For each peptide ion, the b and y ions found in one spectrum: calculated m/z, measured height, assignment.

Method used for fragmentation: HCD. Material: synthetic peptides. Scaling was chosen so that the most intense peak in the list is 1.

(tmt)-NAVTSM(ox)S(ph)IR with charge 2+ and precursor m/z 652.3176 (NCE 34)
[
(175.119;0.87) "y1"
(288.203;1.00) "y2"
(344.213;0.34) "b1"
(415.250;0.43) "b2"
(514.319;0.45) "b3"
(615.366;0.34) "b4"
(702.398;0.25) "b5"
(849.434;0.06) "b6"
]

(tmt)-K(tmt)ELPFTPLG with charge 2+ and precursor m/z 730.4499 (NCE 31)
[
(189.123;0.04) "y2"
(286.176;0.46) "y3"
(387.224;0.08) "y4"
(463.807;0.08) "b4^2+"
(537.342;0.37) "b5^2+"
(587.428;0.03) "b1"
(587.865;1.00) "b6^2+"
(631.345;0.04) "y6"
(636.392;0.06) "b7^2+"
(692.934;0.21) "b8^2+"
(716.471;0.14) "b2"
(744.429;0.01) "y7"
(829.555;0.27) "b3"
(926.608;0.02) "b4"
(1073.676;0.18) "b5"
(1174.724;0.37) "b6"
]

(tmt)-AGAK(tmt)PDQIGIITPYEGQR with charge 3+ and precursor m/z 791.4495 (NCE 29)
[
(175.119;0.07) "y1"
(301.207;0.05) "b1"
(358.229;0.02) "b2"
(360.199;0.16) "y3"
(375.182;0.02) "y6^2+"
(393.766;0.14) "b4^2+"
(429.266;0.02) "b3"
(489.242;0.01) "y4"
(499.805;1.00) "b6^2+"
(563.835;0.23) "b7^2+"
(620.377;0.20) "b8^2+"
(648.887;0.28) "b9^2+"
(652.305;0.01) "y5"
(705.429;0.28) "b10^2+"
(749.358;0.18) "y6"
(761.971;0.18) "b11^2+"
(812.495;0.16) "b12^2+"
(850.405;0.15) "y7"
(942.553;0.01) "b14^2+"
(963.489;0.15) "y8"
(972.541;0.01) "y15^2+"
(998.604;0.02) "b6"
(1007.075;0.04) "b15^2+"
(1008.060;0.03) "y16^2+"
(1035.585;0.01) "b16^2+"
(1036.571;0.05) "y17^2+"
(1076.573;0.04) "y9"
(1099.615;0.04) "b17^2+"
(1126.662;0.02) "b7"
(1133.595;0.22) "y10"
(1246.679;0.06) "y11"
(1296.768;0.01) "b9"
(1374.738;0.28) "y12"
(1586.817;0.10) "y14"
(1623.983;0.01) "b12"
]

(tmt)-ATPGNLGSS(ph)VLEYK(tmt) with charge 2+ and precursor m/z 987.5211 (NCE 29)
[
(301.207;0.38) "b1"
(376.276;1.00) "y1"
(402.255;0.82) "b2"
(499.308;0.05) "b3"
(539.339;0.40) "y2"
(556.329;0.05) "b4"
(668.382;0.17) "y3"
(670.372;0.17) "b5"
(781.466;0.33) "y4"
(783.456;0.17) "b6"
(786.897;0.06) "y12^2+"
(837.421;0.06) "y13^2+"
(840.478;0.10) "b7"
(880.534;0.17) "y5"
(927.510;0.06) "b8"
(1191.586;0.05) "y8"
(1572.787;0.07) "y12"
]

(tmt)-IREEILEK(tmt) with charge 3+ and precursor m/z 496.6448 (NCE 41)
[
(250.181;0.23) "b2^2+"
(253.163;0.02) "y2^2+"
(309.705;0.01) "y3^2+"
(314.703;0.17) "b3^2+"
(343.254;0.17) "b1"
(376.276;0.80) "y1"
(379.224;0.86) "b4^2+"
(435.766;0.16) "b5^2+"
(492.308;0.16) "b6^2+"
(499.355;0.03) "b2"
(505.318;1.00) "y2"
(556.829;0.19) "b7^2+"
(573.340;0.05) "y7^2+"
(618.402;0.73) "y3"
(628.398;0.06) "b3"
(731.486;0.20) "y4"
(757.441;0.31) "b4"
(860.529;0.07) "y5"
(870.525;0.15) "b5"
(983.609;0.08) "b6"
(989.572;0.08) "y6"
(1112.651;0.10) "b7"
]

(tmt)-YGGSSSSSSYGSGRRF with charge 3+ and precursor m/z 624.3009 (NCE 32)
[
(166.086;0.12) "y1"
(322.187;0.12) "y2"
(340.185;0.12) "y6^2+"
(393.234;0.33) "b1"
(421.717;0.17) "y7^2+"
(465.233;0.25) "y8^2+"
(507.276;0.17) "b3"
(508.749;0.16) "y9^2+"
(552.265;0.14) "y10^2+"
(594.308;0.34) "b4"
(595.781;0.11) "y11^2+"
(679.363;0.14) "y6"
(681.341;0.48) "b5"
(711.324;0.14) "y14^2+"
(739.835;1.00) "y15^2+"
(768.373;0.42) "b6"
(775.358;0.25) "b14^2+"
(855.405;0.30) "b7"
(942.437;0.23) "b8"
(1029.469;0.39) "b9"
]

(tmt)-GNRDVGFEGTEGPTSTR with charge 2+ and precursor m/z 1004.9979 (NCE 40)
[
(175.119;0.75) "y1"
(276.167;0.14) "y2"
(287.192;0.15) "b1"
(363.199;0.10) "y3"
(401.235;0.11) "b2"
(557.336;0.19) "b3"
(561.299;0.11) "y5"
(618.321;1.00) "y6"
(631.820;0.06) "b10^2+"
(672.363;0.40) "b4"
(696.341;0.17) "b11^2+"
(724.852;0.17) "b12^2+"
(747.363;0.09) "y7"
(773.378;0.06) "b13^2+"
(905.432;0.43) "y9"
(1034.475;0.07) "y10"
(1104.564;0.23) "b8"
(1161.585;0.06) "b9"
(1181.543;0.06) "y11"
(1238.565;0.15) "y12"
(1262.633;0.06) "b10"
(1337.633;0.18) "y13"
(1391.675;0.11) "b11"
(1452.660;0.07) "y14"
]

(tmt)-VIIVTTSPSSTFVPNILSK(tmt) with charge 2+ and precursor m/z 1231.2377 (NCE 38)
[
(329.239;0.74) "b1"
(376.276;0.23) "y1"
(442.323;1.00) "b2"
(463.308;0.35) "y2"
(555.407;0.94) "b3"
(576.392;0.23) "y3"
(654.475;0.57) "b4"
(689.476;0.08) "y4"
(755.523;0.24) "b5"
(803.519;0.02) "y5"
(856.570;0.09) "b6"
(900.572;0.98) "y6"
(943.603;0.13) "b7"
(999.640;0.10) "y7"
(1127.687;0.01) "b9"
(1146.708;0.04) "y8"
(1247.756;0.02) "y9"
(1315.767;0.01) "b11"
(1334.788;0.02) "y10"
(1462.835;0.02) "b12"
(1518.873;0.07) "y12"
(1561.904;0.03) "b13"
(1605.905;0.02) "y13"
]

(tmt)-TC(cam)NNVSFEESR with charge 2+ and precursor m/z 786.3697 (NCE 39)
[
(175.119;0.41) "y1"
(262.151;1.00) "y2"
(331.218;0.26) "b1"
(391.194;0.30) "y3"
(491.249;0.13) "b2"
(520.236;0.06) "y4"
(605.291;0.17) "b3"
(667.305;0.07) "y5"
(719.334;0.46) "b4"
(754.337;0.15) "y6"
(818.403;0.24) "b5"
(853.405;0.09) "y7"
(905.435;0.22) "b6"
(967.448;0.07) "y8"
(1052.503;0.06) "b7"
(1081.491;0.05) "y9"
(1181.546;0.11) "b8"
(1241.521;0.10) "y10"
(1310.588;0.07) "b9"
]

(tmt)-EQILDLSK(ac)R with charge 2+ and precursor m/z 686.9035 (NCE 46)
[
(175.119;1.00) "y1"
(345.224;0.14) "y2"
(359.213;0.79) "b1"
(432.257;0.13) "y3"
(487.271;0.94) "b2"
(545.341;0.61) "y4"
(600.355;0.33) "b3"
(660.367;0.06) "y5"
(713.440;0.10) "b4"
(773.452;0.04) "y6"
(828.466;0.43) "b5"
(886.536;0.02) "y7"
(941.551;0.02) "b6"
(1014.594;0.02) "y8"
]

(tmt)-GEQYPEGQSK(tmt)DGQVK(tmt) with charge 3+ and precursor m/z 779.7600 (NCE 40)
[
(287.192;0.36) "b1"
(376.276;0.69) "y1"
(416.234;0.88) "b2"
(475.344;0.27) "y2"
(544.293;1.00) "b3"
(610.374;0.10) "y7^2+"
(660.424;0.73) "y4"
(702.914;0.24) "y9^2+"
(707.356;0.75) "b4"
(775.451;0.25) "y5"
(804.409;0.16) "b5"
(815.962;0.45) "y11^2+"
(839.428;0.19) "b11^2+"
(897.494;0.14) "y12^2+"
(931.968;0.12) "b13^2+"
(933.452;0.28) "b6"
(990.473;0.11) "b7"
(1118.532;0.15) "b8"
]

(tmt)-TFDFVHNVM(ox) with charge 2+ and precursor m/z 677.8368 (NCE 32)
[
(166.053;0.12) "y1"
(265.122;0.07) "y2"
(331.218;0.04) "b1"
(379.165;0.06) "y3"
(478.286;0.02) "b2"
(488.758;0.70) "b6^2+"
(516.224;0.11) "y4"
(545.780;1.00) "b7^2+"
(593.313;0.42) "b3"
(595.314;0.21) "b8^2+"
(740.382;0.45) "b4"
(762.360;0.01) "y6"
(839.450;0.82) "b5"
(976.509;0.09) "b6"
(1090.552;0.02) "b7"
]

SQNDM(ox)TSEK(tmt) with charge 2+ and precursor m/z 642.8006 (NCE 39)
[
(216.098;0.65) "b2"
(330.141;0.07) "b3"
(376.276;0.74) "y1"
(445.168;0.13) "b4"
(505.318;0.48) "y2"
(592.350;1.00) "y3"
(693.398;0.75) "y4"
(840.433;0.10) "y5"
(955.460;0.08) "y6"
]